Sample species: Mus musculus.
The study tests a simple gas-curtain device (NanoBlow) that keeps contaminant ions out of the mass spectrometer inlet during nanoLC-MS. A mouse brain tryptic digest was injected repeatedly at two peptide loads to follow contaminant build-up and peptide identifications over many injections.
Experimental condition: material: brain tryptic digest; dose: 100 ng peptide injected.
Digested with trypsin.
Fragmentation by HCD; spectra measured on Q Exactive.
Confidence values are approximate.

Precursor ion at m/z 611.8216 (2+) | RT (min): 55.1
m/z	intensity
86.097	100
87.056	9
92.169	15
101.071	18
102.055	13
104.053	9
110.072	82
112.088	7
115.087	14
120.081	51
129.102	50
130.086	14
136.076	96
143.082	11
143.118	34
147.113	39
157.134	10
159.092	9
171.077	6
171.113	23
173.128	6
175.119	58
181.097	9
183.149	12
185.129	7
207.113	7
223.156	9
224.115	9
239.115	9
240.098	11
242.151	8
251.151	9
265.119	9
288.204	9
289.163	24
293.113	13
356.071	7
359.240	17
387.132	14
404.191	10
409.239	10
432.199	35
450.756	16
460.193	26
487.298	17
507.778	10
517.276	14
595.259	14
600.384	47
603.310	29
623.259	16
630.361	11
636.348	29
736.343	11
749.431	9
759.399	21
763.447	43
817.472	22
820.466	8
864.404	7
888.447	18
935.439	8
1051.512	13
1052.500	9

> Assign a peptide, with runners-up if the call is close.
(pyro)-QPNHYLQALR
Est. probability: 0.99

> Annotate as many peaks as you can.
y1 (175.119) | y2 (288.204) | y3 (359.240) | y4 (487.298) | y5 (600.384) | y6 (763.447) | y7 2+ (450.756) | y8 2+ (507.778) | b4 (460.193) | b5 (623.259) | b6 (736.343) | b7 (864.404) | b8 (935.439) | a2 (181.097) | a4 (432.199) | a5 (595.259) | parent-NH3 2+ (603.310) | internal-AL-CO (157.134) | internal-AL (185.129) | internal-LQ (242.151) | imm L/I (86.097) | imm N (87.056) | imm Q (101.071) | imm H (110.072) | imm R-NH3 (112.088) | imm Y (136.076)